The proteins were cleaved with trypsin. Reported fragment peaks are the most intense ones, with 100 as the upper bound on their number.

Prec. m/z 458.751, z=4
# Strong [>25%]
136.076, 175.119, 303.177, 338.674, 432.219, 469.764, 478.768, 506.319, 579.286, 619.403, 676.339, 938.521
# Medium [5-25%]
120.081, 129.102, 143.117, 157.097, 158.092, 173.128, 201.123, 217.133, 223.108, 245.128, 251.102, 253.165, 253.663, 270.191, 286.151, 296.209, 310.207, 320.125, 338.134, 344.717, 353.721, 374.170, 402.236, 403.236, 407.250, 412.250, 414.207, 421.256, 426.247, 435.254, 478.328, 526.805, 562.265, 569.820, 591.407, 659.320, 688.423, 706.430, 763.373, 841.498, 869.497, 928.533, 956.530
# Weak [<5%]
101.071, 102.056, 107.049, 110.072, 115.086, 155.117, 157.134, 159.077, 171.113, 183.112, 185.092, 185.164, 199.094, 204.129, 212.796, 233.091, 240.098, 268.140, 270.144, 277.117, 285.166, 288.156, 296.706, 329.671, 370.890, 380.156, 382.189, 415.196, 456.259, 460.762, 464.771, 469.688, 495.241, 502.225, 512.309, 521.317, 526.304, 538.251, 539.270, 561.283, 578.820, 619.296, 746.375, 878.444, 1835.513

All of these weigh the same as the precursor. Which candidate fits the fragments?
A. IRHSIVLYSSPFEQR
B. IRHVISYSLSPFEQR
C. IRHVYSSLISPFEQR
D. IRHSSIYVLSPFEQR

IRHVISYSLSPFEQR, candidate B. Matched b and y ions stand at 14 for A, 22 for B, 16 for C and 14 for D.

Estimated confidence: 99%
Annotation:
101.07 imm(Q)
102.06 imm(E)
110.07 imm(H)
120.08 imm(F)
136.08 imm(Y)
157.10 internal-SP-CO
158.09 y_1-NH3
173.13 internal-IS-CO
175.12 y_1
183.11 internal-IS-H2O
185.09 internal-SP
201.12 internal-IS
204.13 b_3 2+
217.13 internal-PF-CO
223.11 internal-SY-CO
233.09 internal-SY-H2O
245.13 internal-PF
251.10 internal-SY
253.17 b_2-NH3
253.66 b_4 2+
270.14 internal-SLS-H2O
270.19 b_2
277.12 internal-FE
285.17 y_2-H2O
286.15 y_2-NH3
288.16 internal-SLS
303.18 y_2
310.21 b_5 2+
320.13 internal-SYS-H2O
329.67 y_5-H2O 2+
338.13 internal-SYS
338.67 y_5 2+
344.72 b_6-H2O 2+
353.72 b_6 2+
374.17 internal-PFE
382.19 y_6 2+
407.25 b_3
414.21 y_3-H2O
415.20 y_3-NH3
426.25 b_7-H2O 2+
432.22 y_3
435.25 b_7 2+
469.76 b_8-H2O 2+
478.77 b_8 2+
502.23 internal-PFEQ
506.32 b_4
526.30 b_9-H2O 2+
562.27 y_4-NH3
569.82 b_10-H2O 2+
578.82 b_10 2+
579.29 y_4
591.41 a_5
619.40 b_5
659.32 y_5-NH3
676.34 y_5
688.42 b_6-H2O
706.43 b_6
763.37 y_6
841.50 a_7
869.50 b_7
928.53 a_8
938.52 b_8-H2O
956.53 b_8